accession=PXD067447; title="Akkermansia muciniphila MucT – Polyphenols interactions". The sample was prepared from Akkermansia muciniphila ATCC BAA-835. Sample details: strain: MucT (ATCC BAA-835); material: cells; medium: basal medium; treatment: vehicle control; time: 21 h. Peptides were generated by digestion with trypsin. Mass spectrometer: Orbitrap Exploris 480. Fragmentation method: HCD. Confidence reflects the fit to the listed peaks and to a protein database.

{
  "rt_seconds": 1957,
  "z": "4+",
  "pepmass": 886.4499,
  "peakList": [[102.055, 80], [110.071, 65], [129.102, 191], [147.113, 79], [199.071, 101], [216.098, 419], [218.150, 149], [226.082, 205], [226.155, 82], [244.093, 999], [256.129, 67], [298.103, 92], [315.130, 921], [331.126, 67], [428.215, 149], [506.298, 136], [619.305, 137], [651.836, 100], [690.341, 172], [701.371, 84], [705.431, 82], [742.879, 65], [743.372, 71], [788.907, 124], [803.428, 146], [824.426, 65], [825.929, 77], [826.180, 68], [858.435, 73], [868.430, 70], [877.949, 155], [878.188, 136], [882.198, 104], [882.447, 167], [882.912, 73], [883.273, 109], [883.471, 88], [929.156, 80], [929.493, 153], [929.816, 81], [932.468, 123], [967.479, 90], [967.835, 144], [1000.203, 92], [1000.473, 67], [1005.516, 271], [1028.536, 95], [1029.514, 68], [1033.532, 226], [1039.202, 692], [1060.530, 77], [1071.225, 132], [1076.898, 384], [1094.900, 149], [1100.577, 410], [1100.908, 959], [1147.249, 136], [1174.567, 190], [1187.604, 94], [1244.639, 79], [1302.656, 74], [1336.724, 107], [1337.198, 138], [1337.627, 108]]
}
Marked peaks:
imm(E): 102.055
y1-H2O: 129.102
y1: 147.113
a2: 216.098
y2: 218.150
b2-H2O: 226.082
b2: 244.093
b3-NH3: 298.103
b3: 315.130
internal TND: 331.126
b4: 428.215
y6: 619.305
y12^2: 651.836
y7: 690.341
y13^2: 701.371
y8: 803.428
y16-H2O^2: 877.949
p-NH3^4: 882.198
p-NH3^4 iso1: 882.447
y25^3: 929.156
y25^3 iso1: 929.493
y9: 932.468
y27^3: 1005.516
y28^3: 1039.202
y10: 1060.530
y29^3: 1076.898
y30^3: 1100.577
y30^3 iso1: 1100.908
y11: 1174.567
y21^2: 1187.604
y12: 1302.656
Hits:
1) NEALTNDINALTKEKDELEVKNQELASANEAK - confident
Formula: C148H248N42O58; Error: -1.2 ppm; Source protein: Uncharacterized protein (Amuc_1229, B2URG9); Location: 63-94; Protein's organism: Akkermansia muciniphila; Stretches of unproven order: N1-E2, N6-D7, I8-L11, T12-E19, S27-E30